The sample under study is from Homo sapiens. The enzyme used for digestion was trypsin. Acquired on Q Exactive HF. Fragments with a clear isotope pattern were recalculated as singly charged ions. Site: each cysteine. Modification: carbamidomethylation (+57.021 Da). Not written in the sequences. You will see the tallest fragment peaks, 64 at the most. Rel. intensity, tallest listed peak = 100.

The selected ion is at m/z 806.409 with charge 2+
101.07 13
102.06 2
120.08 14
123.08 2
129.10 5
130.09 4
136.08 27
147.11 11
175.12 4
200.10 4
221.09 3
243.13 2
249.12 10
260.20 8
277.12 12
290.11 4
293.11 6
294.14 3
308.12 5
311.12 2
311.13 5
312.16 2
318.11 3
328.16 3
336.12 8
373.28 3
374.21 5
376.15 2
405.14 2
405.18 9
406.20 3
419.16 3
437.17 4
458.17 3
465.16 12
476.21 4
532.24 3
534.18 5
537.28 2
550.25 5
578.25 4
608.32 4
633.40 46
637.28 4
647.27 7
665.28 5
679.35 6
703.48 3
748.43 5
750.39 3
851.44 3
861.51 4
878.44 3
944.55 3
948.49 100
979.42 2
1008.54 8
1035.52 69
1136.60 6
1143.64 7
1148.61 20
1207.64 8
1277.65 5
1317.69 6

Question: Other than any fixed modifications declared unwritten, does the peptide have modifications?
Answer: Yes, the peptide carries oxidation on M6.

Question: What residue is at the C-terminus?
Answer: K, that is, lysine.

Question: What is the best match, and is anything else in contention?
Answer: FEQAQM[Oxidation]LDPYLIK
Estimated probability: 99%

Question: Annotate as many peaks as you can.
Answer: 147.11 is y1, 260.20 is y2, 373.28 is y3, 633.40 is y5, 748.43 is y6, 861.51 is y7, 1008.54 is y8, 1136.60 is y9, 1207.64 is y10, 277.12 is b2, 405.18 is b3, 476.21 is b4, 979.42 is b8, 129.10 is y1-H2O, 130.09 is y1-NH3, 944.55 is y8-CH4SO, 1143.64 is y10-CH4SO, 1317.69 is y11-H2O, 249.12 is a2, 328.16 is internal QAQ, 374.21 is internal PYL, 376.15 is internal DPY, 101.07 is Imm-Q, 102.06 is Imm-E, 120.08 is Imm-F, 136.08 is Imm-Y